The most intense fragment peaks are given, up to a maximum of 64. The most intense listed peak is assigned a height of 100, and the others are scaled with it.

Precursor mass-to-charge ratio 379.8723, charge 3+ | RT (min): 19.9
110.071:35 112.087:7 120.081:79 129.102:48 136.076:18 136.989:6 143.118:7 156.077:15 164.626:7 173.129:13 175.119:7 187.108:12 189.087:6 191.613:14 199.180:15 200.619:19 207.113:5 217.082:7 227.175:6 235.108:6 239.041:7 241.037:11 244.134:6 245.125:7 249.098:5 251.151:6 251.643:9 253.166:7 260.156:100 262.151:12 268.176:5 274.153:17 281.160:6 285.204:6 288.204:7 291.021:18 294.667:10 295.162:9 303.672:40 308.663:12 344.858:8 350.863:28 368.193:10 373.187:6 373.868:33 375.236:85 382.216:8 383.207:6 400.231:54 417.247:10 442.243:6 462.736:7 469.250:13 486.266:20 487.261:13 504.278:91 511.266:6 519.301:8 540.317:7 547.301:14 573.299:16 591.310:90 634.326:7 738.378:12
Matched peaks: y2 +RS = 262.151; y3 +L = 375.236; y4 +E = 504.278; y5 +S = 591.310; y6 +F = 738.378; b2 +RK = 285.204; b3 +D = 400.231; b3²⁺ = 200.619; b4 +F = 547.301; b4²⁺ = 274.153; b5 +S = 634.326; y2-NH3 = 245.125; y4-H2O = 486.266; y5-H2O = 573.299; b2-NH3 = 268.176; b3-H2O = 382.216; b3-NH3 = 383.207; b3-H2O²⁺ = 191.613; b5-H2O²⁺ = 308.663; b6-H2O²⁺ = 373.187; a4 = 519.301; precursor-H2O³⁺ = 373.868; internal-SE-CO = 189.087; internal-FS-CO = 207.113; internal-SE = 217.082; internal-FS = 235.108; imm(R-NH3) = 112.087; imm(F) = 120.081
Peptide call: RKDFSELRS
Probability: 99%
Alternatives: none in contention
Modified residues: none | Elemental formula: C48H80N16O16 | Theoretical neutral mass: 1136.5938 Da | Precursor mass error: +1.1 ppm | Share of listed intensity explained: 55% | Backbone bonds with an ion: 6 of 8 | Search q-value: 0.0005 | Protein: Protein FAM50A (FAM50A, Q14320) | Protein positions: 235-243 | Taxon: Homo sapiens

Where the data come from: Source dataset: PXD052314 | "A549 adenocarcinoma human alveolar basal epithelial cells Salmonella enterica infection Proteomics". Species in the dataset: Escherichia coli and Homo sapiens. The study asks whether proteasome-derived peptides act as antimicrobial defense peptides and how proteasome composition changes during bacterial infection. A549 lung epithelial cells were infected with Salmonella enterica for 1 or 4 hours in triplicate and analysed by whole-cell shotgun proteomics, peptidomics of proteasome-derived peptides (MAPP) and proteasome pull-down proteomics. The sample: strain: A549; material: cells. Was there a digestion step? No, the peptides were measured without protease treatment. The mass spectrometer used was Orbitrap Exploris 480, with HCD as the fragmentation method.